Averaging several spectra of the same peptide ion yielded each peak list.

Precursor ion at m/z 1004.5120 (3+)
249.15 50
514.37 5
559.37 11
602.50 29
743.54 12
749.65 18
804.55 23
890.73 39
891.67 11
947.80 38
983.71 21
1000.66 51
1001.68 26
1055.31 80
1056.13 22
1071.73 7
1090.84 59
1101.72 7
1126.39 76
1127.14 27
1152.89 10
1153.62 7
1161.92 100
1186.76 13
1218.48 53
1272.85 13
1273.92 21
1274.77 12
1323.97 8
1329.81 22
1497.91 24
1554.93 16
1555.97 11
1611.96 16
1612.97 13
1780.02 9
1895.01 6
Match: M[Oxidation]TVTQLAAAGSAGGPAGGPAGSGGAPVSDVSLRK
Confidence: almost certain
Formula: C125H211N39O45S; Calculated monoisotopic mass: 3010.5142 Da; Matched intensity: 82%; Bonds covered: 15 of 33
Assigned peaks:
- b2, 249.15
- b5-H2O, 559.37
- y5, 602.50
- b7-H2O, 743.54
- y7, 804.55
- y20++, 890.73
- y22++, 947.80
- y9, 1000.66
- y9 isotope, 1001.68
- y25++ or b26++, 1055.31
- y10, 1071.73
- y26++, 1090.84
- b12-NH3, 1101.72
- y27++, 1126.39
- y28-H2O++, 1152.89
- y28++, 1161.92
- y29++, 1218.48
- y13, 1272.85
- y31-H2O++, 1323.97
- y14, 1329.81
- y16, 1497.91
- y17, 1554.93
- y17 isotope, 1555.97
- y18 or b19, 1611.96
- y20, 1780.02

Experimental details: This sample is of Zea mays origin. Tandem mass spectra were obtained by HCD. Low-resolution MS/MS; allow 0.5 m/z on fragment masses.